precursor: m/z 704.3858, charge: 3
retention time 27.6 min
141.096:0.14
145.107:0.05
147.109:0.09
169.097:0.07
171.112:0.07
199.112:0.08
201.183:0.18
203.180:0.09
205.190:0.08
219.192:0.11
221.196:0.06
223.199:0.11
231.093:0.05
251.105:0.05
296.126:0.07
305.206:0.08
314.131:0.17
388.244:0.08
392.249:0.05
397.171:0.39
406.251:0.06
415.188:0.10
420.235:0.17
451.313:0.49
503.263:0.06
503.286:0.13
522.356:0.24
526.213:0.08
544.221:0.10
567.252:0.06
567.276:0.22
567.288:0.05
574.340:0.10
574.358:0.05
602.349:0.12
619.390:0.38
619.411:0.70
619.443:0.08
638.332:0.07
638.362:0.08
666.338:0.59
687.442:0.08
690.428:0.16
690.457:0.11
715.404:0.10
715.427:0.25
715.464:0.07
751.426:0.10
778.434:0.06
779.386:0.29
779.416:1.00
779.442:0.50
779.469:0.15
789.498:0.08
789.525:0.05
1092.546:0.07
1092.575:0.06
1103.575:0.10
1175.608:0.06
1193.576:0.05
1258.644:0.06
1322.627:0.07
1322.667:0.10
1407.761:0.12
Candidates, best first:
1) (+304.21)-DM(+15.99)VLPTDTEVAPAK(+304.21): 0.99
Modified residues: an iTRAQ 8-plex tag on the N-terminus, oxidation on M2 and an iTRAQ 8-plex tag on K14; Elemental formula: C78[13C]14H155N21[15N]2O30S; Theoretical neutral mass: 2110.1441 Da; Cleavages seen: 11 of 13; Protein: Microtubule-associated protein (MAP4, A0ABI8AQJ9); Position in protein: 336-349; Protein's organism: Felis catus
Fragment annotation: 314.131 = int(PTD), 392.249 = a1, 420.235 = b1, 451.313 = y1, 522.356 = y2, 544.221 = int(PTDTE), 567.276 = b2, 619.411 = y3, 638.332 = a3, 666.338 = b3, 690.457 = y4, 715.427 = b4-CH4SO, 751.426 = a4, 779.416 = b4, 789.525 = y5, 1092.546 = b7, 1175.608 = b8-H2O, 1193.576 = b8, 1258.644 = b9-CH4SO, 1322.627 = b9

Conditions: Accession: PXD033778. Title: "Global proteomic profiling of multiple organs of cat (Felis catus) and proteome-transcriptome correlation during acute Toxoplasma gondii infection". Sample species: Felis catus. The enzyme used for digestion was trypsin. Instrument = TripleTOF 5600.